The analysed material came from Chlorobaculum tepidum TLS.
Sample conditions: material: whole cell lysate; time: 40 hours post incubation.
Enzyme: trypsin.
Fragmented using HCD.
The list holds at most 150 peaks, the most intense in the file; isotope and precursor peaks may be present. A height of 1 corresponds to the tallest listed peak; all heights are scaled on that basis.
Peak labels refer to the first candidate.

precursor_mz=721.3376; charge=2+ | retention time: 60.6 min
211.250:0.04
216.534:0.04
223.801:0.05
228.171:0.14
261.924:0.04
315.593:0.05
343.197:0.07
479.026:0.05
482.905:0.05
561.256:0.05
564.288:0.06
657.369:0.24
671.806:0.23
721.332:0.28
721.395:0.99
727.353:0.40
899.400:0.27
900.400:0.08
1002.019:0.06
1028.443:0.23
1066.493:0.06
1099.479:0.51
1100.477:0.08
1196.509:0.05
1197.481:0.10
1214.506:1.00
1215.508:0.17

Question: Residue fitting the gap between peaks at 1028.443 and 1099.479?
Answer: The spacing of 71.036 matches alanine (A), whose residue mass is 71.037.

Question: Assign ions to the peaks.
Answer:
mz,ion
228.171,b2
343.197,b3
564.288,y5
671.806,y12++
727.353,y6
899.400,y8
900.400,y8 iso1
1028.443,y9
1099.479,y10
1100.477,y10 iso1
1197.481,y11-NH3
1214.506,y11
1215.508,y11 iso1

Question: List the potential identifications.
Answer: VKN[Deamidated]AEGDYGFNAR
P(correct): 99%

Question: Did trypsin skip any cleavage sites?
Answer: Cleavage was missed after K2, for a total of 1.